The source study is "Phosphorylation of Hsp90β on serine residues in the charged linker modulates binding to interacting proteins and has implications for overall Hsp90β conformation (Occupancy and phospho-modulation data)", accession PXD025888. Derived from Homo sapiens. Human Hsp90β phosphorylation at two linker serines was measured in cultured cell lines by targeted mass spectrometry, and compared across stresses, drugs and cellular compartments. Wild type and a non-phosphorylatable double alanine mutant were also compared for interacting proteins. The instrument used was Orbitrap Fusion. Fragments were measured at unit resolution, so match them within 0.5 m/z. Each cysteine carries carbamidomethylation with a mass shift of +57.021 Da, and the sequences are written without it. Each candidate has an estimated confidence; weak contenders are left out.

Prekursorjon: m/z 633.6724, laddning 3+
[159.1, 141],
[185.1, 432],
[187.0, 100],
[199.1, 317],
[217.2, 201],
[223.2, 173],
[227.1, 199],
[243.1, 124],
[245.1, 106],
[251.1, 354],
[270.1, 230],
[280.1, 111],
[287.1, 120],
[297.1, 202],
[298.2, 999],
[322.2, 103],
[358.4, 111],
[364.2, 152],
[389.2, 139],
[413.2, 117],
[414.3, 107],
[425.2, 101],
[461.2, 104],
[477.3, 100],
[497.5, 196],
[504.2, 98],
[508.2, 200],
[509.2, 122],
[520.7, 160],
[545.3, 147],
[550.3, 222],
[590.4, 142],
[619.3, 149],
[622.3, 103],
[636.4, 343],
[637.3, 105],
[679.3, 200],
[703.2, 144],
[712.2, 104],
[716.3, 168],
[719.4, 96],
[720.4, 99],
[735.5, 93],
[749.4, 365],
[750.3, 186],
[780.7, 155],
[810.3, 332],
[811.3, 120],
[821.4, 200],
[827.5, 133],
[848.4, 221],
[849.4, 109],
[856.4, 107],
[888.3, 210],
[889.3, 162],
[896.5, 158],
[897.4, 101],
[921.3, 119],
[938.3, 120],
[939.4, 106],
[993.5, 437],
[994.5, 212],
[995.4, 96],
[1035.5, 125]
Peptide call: LLLHLEELQMEHDIR(+10) [firm]
Mods: a heavy SILAC label on R15 | Calculated mass: 1897.9959 Da | Explained intensity: 38% | Source protein: Helicase MOV-10 (MOV10, Q9HCE1) | Protein positions: 342-356 | Neutral mass: 1897.995 Da | Residues whose order the peaks leave open: none
Peak identities:
[159.1, 141] = ?,
[185.1, 432] = y1,
[187.0, 100] = ?,
[199.1, 317] = a2,
[217.2, 201] = ?,
[223.2, 173] = ?,
[227.1, 199] = b2,
[243.1, 124] = ?,
[245.1, 106] = ?,
[251.1, 354] = ?,
[270.1, 230] = ?,
[280.1, 111] = y2-H2O,
[287.1, 120] = ?,
[297.1, 202] = ?,
[298.2, 999] = y2,
[322.2, 103] = b3-H2O,
[358.4, 111] = ?,
[364.2, 152] = ?,
[389.2, 139] = ?,
[413.2, 117] = y3,
[414.3, 107] = ?,
[425.2, 101] = b7²⁺,
[461.2, 104] = ?,
[477.3, 100] = b4,
[497.5, 196] = ?,
[504.2, 98] = ?,
[508.2, 200] = ?,
[509.2, 122] = ?,
[520.7, 160] = ?,
[545.3, 147] = b9²⁺,
[550.3, 222] = y4,
[590.4, 142] = b5,
[619.3, 149] = ?,
[622.3, 103] = ?,
[636.4, 343] = ?,
[637.3, 105] = ?,
[679.3, 200] = y5,
[703.2, 144] = ?,
[712.2, 104] = ?,
[716.3, 168] = ?,
[719.4, 96] = b6,
[720.4, 99] = ?,
[735.5, 93] = ?,
[749.4, 365] = ?,
[750.3, 186] = ?,
[780.7, 155] = y12²⁺,
[810.3, 332] = y6,
[811.3, 120] = y6 iso1,
[821.4, 200] = ?,
[827.5, 133] = ?,
[848.4, 221] = b7,
[849.4, 109] = b7 iso1,
[856.4, 107] = ?,
[888.3, 210] = ?,
[889.3, 162] = ?,
[896.5, 158] = ?,
[897.4, 101] = ?,
[921.3, 119] = ?,
[938.3, 120] = y7,
[939.4, 106] = ?,
[993.5, 437] = ?,
[994.5, 212] = ?,
[995.4, 96] = ?,
[1035.5, 125] = ?